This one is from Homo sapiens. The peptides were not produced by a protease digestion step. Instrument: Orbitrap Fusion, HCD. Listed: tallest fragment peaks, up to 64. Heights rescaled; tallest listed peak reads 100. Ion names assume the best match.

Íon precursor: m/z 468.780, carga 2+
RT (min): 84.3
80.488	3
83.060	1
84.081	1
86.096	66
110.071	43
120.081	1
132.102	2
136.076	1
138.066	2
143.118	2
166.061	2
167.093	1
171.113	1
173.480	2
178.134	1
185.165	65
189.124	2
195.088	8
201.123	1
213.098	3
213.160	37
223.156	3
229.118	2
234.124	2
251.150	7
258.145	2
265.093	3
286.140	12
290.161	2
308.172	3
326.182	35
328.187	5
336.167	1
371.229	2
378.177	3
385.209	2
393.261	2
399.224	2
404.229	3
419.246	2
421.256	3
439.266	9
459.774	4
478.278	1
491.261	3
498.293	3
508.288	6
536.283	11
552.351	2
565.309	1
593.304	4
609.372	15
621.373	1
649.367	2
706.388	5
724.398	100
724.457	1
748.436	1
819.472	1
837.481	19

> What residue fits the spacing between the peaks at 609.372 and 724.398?
gap=115.026; residue=aspartate (D); residue mass=115.027

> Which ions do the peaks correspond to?
immonium L/I (86.10), immonium H (110.07), y1 (132.10), internal-HG-CO (167.09), y2-H2O (171.11), a2 (185.17), y2 (189.12), internal-HG (195.09), internal-LD-CO (201.12), b2 (213.16), internal-LH-CO (223.16), internal-LD (229.12), internal-LH (251.15), internal-LDG (286.14), y3-H2O (308.17), y3 (326.18), b3 (328.19), b4 (385.21), internal-LDGL (399.22), y8^2 (419.25), y4-H2O (421.26), y4 (439.27), prec-H2O^2 (459.77), b5 (498.29), y5 (552.35), y6 (609.37), y7-H2O (706.39), y7 (724.40), b7 (748.44), y8-H2O (819.47), y8 (837.48)

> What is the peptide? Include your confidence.
VLDGLLHGL (99%)

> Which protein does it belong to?
Serine/threonine-protein kinase 36 (STK36, Q9NRP7), residues 619 to 627.

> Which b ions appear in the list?
b2, b3, b4, b5 and b7.